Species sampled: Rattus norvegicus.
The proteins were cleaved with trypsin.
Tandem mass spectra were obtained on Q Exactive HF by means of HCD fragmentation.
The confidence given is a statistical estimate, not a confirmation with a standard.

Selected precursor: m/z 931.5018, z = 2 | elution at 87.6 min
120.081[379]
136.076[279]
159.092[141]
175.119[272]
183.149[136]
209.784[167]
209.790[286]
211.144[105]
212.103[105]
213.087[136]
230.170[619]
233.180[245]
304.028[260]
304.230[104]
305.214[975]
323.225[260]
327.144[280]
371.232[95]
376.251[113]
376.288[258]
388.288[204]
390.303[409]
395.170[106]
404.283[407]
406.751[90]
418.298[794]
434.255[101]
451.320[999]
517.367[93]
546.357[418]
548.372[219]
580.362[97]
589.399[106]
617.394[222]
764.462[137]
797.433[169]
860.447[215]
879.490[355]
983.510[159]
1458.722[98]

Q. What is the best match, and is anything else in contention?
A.
1) (+304.21)-LQAFDWGSSDK(+304.21) (99%)

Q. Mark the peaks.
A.
imm. F: 120.08
imm. W: 159.09
whole tag: 305.21
a1+: 390.30
b1+: 418.30
y1+: 451.32
b2+: 546.36
a3+: 589.40
b3+: 617.39
b4+: 764.46
y5+: 797.43
b5+: 879.49
y6+: 983.51

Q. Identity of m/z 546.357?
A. m/z 546.357 is due to b2+, that is, the first 2 residues (LQ), charge 1+.

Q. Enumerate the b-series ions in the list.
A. b1, b2, b3, b4 and b5.

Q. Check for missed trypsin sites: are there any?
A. No.